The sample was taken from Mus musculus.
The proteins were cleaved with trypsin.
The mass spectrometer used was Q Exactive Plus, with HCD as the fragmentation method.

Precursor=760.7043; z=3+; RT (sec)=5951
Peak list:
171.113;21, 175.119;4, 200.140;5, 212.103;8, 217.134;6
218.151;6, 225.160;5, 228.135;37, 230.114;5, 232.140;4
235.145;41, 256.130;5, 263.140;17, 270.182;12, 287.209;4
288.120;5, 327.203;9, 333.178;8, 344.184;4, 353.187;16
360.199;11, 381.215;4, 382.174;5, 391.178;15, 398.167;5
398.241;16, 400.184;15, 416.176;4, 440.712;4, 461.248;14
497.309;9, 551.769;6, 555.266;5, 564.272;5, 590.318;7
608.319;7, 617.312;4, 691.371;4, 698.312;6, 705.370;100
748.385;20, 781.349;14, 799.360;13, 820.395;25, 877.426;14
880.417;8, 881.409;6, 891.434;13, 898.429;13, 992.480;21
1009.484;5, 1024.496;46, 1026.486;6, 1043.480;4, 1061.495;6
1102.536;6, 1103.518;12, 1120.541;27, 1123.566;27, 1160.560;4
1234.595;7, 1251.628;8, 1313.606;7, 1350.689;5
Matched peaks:
| m/z | ion |
|---|---|
| 705.370 | y7 |
| 235.145 | a2 |
| 228.135 | int(VQ) |
| 1120.541 | y11 |
| 820.395 | y8 |
| 992.480 | y10 |
| 263.140 | b2 |
| 353.187 | y7²⁺ |
| 400.184 | int(PSNT) |
| 461.248 | y5 |
| 891.434 | y9 |
| 1103.518 | y11-NH3 |
| 360.199 | y4 |
| 212.103 | int(QT-H2O) |
| 608.319 | y6 |
| 551.769 | y11-H2O²⁺ |
| 1061.495 | b11 |
| 1102.536 | y11-H2O |
| 1009.484 | y21²⁺ |
| 256.130 | int(PGT) |
| 200.140 | int(VQ-CO) |
| 288.120 | int(TAD) |
| 230.114 | int(QT) |
| 1043.480 | b11-H2O |
| 344.184 | y7-H2O²⁺ |
| 1160.560 | b12 |
| 416.176 | int(QTAD) |
| 232.140 | y2 |
| 175.119 | y1 |
Rank 1: YVPGTSGPSNTVQTADPFTGAGR
Probability correct: 99%
Next best: nothing close
Mods: none
Formula: C98H150N28O35
Precursor error: +4.0 ppm
Matched intensity: 55%
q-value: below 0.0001
Taxon: Mus musculus
Precursor neutral mass: 2279.091 Da
Order taken from the database: Y1-V2, P3-T11, G20-A21